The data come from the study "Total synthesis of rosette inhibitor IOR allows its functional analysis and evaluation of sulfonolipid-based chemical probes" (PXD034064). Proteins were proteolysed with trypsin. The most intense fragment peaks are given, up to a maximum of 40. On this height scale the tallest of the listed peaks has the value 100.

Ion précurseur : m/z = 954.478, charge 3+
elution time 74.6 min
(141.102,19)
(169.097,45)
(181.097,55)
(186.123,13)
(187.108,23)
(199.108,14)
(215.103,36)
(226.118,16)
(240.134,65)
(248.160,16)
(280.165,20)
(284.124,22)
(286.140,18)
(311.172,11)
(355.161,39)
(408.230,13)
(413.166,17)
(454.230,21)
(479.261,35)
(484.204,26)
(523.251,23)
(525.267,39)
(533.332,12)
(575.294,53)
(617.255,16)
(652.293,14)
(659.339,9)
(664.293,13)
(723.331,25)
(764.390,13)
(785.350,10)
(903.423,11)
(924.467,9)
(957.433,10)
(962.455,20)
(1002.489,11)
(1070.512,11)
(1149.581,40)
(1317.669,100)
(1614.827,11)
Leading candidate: DVAPAAPAAPADQ[Deamidated]APTVPAPQEFN[Deamidated]TAITK
Certainty: likely
Measured neutral mass: 2860.412 Da
Fragment ions: internal AP-CO at 141.102 | internal AP at 169.097 | internal PT-H2O at 181.097 | a2 at 187.108 | internal PT at 199.108 | b2 at 215.103 | internal PQ at 226.118 | internal APA at 240.134 | y2 at 248.160 | internal PAD at 284.124 | b3 at 286.140 | internal APAA at 311.172 | internal PQE at 355.161 | internal PADQ[Deamidated] at 413.166 | b5 at 454.230 | internal PAAPAA at 479.261 | internal PADQ[Deamidated]A at 484.204 | internal PAPQE at 523.251 | b6 at 525.267 | y5 at 533.332 | y10²⁺ at 575.294 | internal PQEFN[Deamidated] at 617.255 | y12²⁺ at 659.339 | b9 at 764.390 | y8 at 924.467 | y10 at 1149.581 | y12 at 1317.669 | y15 at 1614.827